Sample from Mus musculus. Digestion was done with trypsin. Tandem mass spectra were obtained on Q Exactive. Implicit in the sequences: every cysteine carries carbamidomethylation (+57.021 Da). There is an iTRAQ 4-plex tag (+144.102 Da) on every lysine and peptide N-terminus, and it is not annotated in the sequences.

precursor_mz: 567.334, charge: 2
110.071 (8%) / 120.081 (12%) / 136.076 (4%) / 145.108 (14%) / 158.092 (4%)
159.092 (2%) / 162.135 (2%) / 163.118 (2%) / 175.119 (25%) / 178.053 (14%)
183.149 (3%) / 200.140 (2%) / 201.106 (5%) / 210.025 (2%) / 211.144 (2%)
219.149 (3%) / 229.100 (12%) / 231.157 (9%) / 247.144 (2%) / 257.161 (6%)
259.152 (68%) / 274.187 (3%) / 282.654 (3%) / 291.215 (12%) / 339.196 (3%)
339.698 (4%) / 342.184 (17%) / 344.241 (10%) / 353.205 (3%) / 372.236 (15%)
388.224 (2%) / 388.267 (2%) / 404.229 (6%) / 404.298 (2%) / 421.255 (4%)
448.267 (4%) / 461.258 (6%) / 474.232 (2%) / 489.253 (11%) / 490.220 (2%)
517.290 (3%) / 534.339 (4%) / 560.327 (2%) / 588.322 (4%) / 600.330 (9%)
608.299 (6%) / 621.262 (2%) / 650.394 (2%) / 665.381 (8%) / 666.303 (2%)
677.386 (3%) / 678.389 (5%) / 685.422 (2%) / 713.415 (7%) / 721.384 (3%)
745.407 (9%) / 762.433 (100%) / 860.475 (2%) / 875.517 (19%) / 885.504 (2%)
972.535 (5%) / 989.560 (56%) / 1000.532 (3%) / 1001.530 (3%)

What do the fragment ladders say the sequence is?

Taking the precursor at m/z 567.334 with its charge of 2+, we get a neutral mass of 1132.653 Da.

The y ladder begins at 19.018 (water plus a proton) and is read from the C-terminus:
y1 175.119: +156.101 = R
y2 274.187: +99.068 = V
y3 421.255: +147.068 = F
y4 534.339: +113.084 = L/I
y5 665.381: +131.042 = M
y6 762.433: +97.052 = P
y7 875.517: +113.084 = L/I
Taking the last y ion from MH+ leaves 258.14 = N with the terminal +144.10

The b ladder begins at 1.007 (a proton) and is read from the N-terminus:
b1 259.152: +258.145 = N with the terminal +144.10
b2 372.236: +113.084 = L/I
b4 600.330: +228.094 = a gap, perhaps D + L/I, or E + V, or M + P, or N + N
b5 713.415: +113.085 = L/I
b6 860.475: +147.060 = F
Spacing between the final b ion and MH+ minus water: 255.18 = a gap, perhaps R + V

The matching peptide is NIPMLFVR; 1132.655 Da is its calculated mass. The ladders do not distinguish L from I.

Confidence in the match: 0.99
Fragment assignments: 762.433 y6, 259.152 b1, 175.119 y1, 875.517 y7, 342.184 int(IPM), 372.236 b2, 145.108 intact tag, 229.100 int(PM), 120.081 F immonium, 489.253 int(PMLF), 344.241 a2, 745.407 y6-NH3, 231.157 a1, 600.330 b4, 665.381 y5, 713.415 b5, 404.229 y3-NH3, 257.161 y2-NH3, 201.106 int(PM-CO), 588.322 int(PMLFV), 534.339 y4, 158.092 y1-NH3, 421.255 y3, 183.149 int(IP-CO), 219.149 int(FV-CO), 274.187 y2, 247.144 int(FV), 860.475 b6, 211.144 int(IP), 685.422 a5